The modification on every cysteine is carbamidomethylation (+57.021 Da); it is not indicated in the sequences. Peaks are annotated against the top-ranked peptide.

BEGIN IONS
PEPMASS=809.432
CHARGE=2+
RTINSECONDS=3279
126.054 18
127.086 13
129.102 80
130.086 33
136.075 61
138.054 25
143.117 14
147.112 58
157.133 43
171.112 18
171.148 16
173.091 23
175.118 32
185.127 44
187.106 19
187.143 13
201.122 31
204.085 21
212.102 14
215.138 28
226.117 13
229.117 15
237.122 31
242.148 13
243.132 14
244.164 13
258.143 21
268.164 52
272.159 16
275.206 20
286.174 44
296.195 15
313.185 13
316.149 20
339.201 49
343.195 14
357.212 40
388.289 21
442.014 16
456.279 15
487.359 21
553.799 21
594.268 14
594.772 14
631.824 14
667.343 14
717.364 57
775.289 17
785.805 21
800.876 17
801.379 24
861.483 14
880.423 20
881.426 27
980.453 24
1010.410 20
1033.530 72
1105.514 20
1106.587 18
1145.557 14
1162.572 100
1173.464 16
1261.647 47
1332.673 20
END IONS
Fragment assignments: y1 (147.11), y2 (275.21), y3 (388.29), y4 (487.36), y7 (861.48), y9 (1033.53), y10 (1162.57), y11 (1261.65), y12 (1332.67), y13^2 (717.36), b2 (185.13), b3 (286.17), b4 (357.21), b5 (456.28), y1-H2O (129.10), y1-NH3 (130.09), b3-H2O (268.16), b4-H2O (339.20), a2 (157.13), int AV-CO (143.12), int AV (171.11), int TA (173.09), int LT-CO (187.14), int VE-CO (201.12), int LT (215.14), int VE (229.12), int TAV (272.16)
Candidate peptides:
1. ALTAVEGDCDVVLKK	99%
Chemical formula: C69H120N18O24S | Monoisotopic mass: 1616.8444 Da | Matched intensity: 58% | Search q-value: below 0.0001 | Protein's organism: Sparus aurata | Observed mass: 1616.849 Da | Order not fixed by the main ion series: A1-L2, G7-D8, C9-V11

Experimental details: The sample was prepared from Sparus aurata. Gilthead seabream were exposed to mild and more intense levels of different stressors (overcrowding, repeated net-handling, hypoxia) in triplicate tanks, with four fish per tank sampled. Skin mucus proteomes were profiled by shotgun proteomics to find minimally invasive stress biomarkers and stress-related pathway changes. Proteins were subjected to digestion with trypsin. Tandem mass spectra were obtained on Q Exactive.